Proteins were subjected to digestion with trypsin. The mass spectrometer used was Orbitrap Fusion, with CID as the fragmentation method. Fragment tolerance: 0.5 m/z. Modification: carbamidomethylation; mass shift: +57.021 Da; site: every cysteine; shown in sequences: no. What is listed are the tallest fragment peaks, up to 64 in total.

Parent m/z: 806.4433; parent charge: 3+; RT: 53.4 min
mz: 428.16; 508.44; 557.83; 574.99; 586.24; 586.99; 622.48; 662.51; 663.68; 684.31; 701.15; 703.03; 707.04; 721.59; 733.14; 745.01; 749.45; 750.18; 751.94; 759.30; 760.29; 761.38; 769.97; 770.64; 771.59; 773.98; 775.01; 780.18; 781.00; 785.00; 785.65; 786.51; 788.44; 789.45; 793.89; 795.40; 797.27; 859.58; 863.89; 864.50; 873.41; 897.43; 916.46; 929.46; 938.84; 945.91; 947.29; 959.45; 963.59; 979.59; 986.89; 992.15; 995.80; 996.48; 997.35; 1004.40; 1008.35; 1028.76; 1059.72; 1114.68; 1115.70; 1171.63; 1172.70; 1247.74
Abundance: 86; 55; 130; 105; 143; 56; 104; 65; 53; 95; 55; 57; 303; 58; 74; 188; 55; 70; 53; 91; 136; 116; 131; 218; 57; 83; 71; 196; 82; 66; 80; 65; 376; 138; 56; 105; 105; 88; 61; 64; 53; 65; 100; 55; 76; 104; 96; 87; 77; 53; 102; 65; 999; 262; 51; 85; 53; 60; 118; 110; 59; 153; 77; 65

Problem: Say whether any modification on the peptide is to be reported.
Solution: No, there is none to report.

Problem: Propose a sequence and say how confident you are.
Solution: {"SPDKPVGSFLFAGPTGVGKTEVAR": 0.99}

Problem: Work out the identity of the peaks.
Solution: y20^2+ at 995.80, y21^3+ at 707.04, b16^2+ at 780.18, y12 at 1171.63, y12^2+ at 586.24, y7 at 760.29, y11^2+ at 557.83, y21^2+ at 1059.72, y11 at 1114.68, y9 at 916.46, y19^2+ at 947.29, y8 at 859.58, b4 at 428.16, y12 isotope at 1172.70, y11 isotope at 1115.70